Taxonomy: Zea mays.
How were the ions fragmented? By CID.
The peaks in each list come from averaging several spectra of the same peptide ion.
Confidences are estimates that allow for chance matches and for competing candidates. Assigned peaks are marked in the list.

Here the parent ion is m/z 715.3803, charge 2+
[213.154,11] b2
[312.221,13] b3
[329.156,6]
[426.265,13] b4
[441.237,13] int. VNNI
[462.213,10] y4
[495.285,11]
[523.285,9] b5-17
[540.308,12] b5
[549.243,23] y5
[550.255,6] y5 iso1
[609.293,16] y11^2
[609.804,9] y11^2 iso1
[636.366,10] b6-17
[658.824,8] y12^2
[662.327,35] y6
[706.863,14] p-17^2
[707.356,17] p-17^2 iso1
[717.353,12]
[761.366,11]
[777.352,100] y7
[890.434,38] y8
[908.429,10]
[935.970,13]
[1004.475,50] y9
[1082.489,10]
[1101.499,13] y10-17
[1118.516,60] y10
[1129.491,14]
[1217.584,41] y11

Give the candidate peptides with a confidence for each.
LVVNNIDLSDEAK
Estimated probability: 99%
Other candidates: none found

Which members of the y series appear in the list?
y4, y5, y6, y7, y8, y9, y10, y11 and y12.

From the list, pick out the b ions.
b2, b3, b4 and b5.